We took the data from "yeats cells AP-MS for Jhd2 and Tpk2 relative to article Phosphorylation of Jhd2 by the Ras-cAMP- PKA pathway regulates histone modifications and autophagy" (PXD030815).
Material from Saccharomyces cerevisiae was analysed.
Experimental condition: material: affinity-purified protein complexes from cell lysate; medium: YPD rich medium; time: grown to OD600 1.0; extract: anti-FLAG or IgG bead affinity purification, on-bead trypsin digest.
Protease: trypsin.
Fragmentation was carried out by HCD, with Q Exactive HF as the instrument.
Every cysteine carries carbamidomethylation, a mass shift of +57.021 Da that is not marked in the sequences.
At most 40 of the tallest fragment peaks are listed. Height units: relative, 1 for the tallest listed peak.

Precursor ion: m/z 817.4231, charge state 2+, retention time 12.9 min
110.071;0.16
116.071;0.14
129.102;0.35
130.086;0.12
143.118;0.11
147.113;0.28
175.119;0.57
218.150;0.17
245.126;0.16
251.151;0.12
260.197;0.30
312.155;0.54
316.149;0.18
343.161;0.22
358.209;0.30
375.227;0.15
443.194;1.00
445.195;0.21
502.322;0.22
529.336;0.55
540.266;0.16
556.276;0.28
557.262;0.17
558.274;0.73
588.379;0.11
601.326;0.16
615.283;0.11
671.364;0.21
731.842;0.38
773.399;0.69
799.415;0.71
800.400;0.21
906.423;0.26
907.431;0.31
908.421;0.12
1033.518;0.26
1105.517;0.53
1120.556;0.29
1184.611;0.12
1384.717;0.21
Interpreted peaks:
147.113 → y1
218.150 → y2
529.336 → y5
1033.518 → y9
1120.556 → y10
601.326 → b6
1105.517 → b10
129.102 → y1-H2O
130.086 → y1-NH3
Likeliest peptide: KGTNISPEYDPTLAK
How sure: highly likely, 90%
Other candidates: none in contention
Modified residues: none
Chemical formula: C72H116N18O25
Monoisotopic mass: 1632.8359 Da
Share of listed intensity explained: 23%
Cleavages seen: 5 of 14
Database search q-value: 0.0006
Order not shown by the fragments: K1-I5, P7-D10, P11-L13